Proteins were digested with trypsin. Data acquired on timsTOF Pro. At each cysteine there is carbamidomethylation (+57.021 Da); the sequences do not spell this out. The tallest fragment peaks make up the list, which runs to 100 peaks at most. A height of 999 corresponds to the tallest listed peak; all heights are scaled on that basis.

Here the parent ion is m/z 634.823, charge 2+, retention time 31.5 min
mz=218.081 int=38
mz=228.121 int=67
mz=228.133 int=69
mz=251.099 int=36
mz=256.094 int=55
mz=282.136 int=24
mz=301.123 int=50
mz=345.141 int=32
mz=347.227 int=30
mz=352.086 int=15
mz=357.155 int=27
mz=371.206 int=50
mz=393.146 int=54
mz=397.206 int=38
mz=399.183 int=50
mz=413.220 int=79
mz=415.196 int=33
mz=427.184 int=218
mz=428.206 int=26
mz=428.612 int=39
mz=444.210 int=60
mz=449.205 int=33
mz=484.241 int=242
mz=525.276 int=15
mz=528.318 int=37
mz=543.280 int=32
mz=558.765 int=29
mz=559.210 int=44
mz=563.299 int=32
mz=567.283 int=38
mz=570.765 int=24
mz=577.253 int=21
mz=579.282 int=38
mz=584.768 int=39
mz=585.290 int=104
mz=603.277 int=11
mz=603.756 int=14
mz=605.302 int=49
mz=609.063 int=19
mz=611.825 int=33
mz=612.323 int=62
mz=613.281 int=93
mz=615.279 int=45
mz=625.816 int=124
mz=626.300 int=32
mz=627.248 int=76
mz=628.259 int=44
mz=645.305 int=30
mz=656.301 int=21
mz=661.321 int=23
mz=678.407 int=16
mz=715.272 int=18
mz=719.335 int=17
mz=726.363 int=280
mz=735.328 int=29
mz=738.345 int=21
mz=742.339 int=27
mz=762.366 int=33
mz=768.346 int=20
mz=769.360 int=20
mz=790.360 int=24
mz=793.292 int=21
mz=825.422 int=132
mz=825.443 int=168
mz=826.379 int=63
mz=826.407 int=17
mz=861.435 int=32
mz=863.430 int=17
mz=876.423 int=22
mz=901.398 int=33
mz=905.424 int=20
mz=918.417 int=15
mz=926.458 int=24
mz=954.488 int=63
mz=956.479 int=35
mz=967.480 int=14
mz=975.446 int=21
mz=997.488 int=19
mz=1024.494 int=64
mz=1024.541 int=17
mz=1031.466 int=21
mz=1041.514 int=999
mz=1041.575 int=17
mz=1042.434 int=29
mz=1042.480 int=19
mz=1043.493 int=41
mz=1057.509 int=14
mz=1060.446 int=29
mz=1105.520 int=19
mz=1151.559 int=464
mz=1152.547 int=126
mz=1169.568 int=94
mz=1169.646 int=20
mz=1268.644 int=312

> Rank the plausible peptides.
* VQSEVLESYSK, probability 0.99

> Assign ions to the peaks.
y9 at 1041.514, y10-H2O at 1151.559, parent at 1268.644, y6 at 726.363, y4 at 484.241, b4-NH3 at 427.184, y7 at 825.443, y10-NH3 at 1152.547, parent-H2O(2+) at 625.816, y10(2+) at 585.290, y10 at 1169.568, y5 at 613.281, y7(2+) at 413.220, b2 at 228.133, y9-NH3 at 1024.494, y8 at 954.488, b4 at 444.210, y3 at 397.206, internal QSE at 345.141, b5 at 543.280, parent-NH3(2+) at 626.300, b10-NH3 at 1105.520, b5-H2O at 525.276